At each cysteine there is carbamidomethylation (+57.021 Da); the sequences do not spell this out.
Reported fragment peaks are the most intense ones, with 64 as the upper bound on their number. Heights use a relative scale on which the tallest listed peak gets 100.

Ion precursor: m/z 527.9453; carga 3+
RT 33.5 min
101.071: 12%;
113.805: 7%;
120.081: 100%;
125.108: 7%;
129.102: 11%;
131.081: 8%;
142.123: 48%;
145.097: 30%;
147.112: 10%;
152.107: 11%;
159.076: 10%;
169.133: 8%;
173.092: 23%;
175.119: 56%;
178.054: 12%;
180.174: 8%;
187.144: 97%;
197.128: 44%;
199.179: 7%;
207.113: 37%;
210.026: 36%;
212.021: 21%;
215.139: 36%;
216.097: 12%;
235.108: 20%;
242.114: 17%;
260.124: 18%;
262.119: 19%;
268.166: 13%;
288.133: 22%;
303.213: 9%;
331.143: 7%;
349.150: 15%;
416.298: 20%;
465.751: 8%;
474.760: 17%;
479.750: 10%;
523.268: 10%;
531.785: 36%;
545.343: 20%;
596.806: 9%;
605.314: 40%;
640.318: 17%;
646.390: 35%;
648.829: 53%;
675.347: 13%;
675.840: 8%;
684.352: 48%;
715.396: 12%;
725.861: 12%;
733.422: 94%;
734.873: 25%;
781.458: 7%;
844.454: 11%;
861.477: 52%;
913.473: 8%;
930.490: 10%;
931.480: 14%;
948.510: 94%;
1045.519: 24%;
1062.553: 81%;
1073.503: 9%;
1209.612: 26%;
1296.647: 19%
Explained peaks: 101.071 is Imm-Q; 120.081 is Imm-F; 131.081 is int AS-CO; 145.097 is int TA-CO; 159.076 is int AS; 173.092 is int TA; 175.119 is y1; 187.144 is a2; 197.128 is b2-H2O; 207.113 is int SF-CO; 215.139 is b2; 216.097 is int SQ; 235.108 is int SF; 242.114 is int TAS-H2O; 260.124 is int TAS; 262.119 is int FN; 268.166 is b3-H2O; 303.213 is y2; 349.150 is int SFN; 416.298 is y3; 465.751 is y8-H2O²⁺; 474.760 is y8²⁺; 523.268 is y9-NH3²⁺; 531.785 is y9²⁺; 545.343 is y4; 596.806 is y10-NH3²⁺; 605.314 is y10²⁺; 640.318 is y11-NH3²⁺; 646.390 is y5; 648.829 is y11²⁺; 675.347 is y12-H2O²⁺; 675.840 is y12-NH3²⁺; 684.352 is y12²⁺; 725.861 is y13-H2O²⁺; 733.422 is y6; 734.873 is y13²⁺; 844.454 is y7-NH3; 861.477 is y7; 930.490 is y8-H2O; 931.480 is y8-NH3; 948.510 is y8; 1045.519 is y9-NH3; 1062.553 is y9; 1209.612 is y10; 1296.647 is y11
Assignment: ITASFNSQSTELKR
Confidence: 0.99
Formula: C67H112N20O24 | Theoretical neutral mass: 1580.8158 Da | Precursor mass error: -1.1 ppm | Matched intensity: 84% | Bond coverage: 13 of 13 | Observed mass: 1580.814 Da

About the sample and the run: For digestion, trypsin was used. Instrument: Q Exactive (fragmentation by HCD).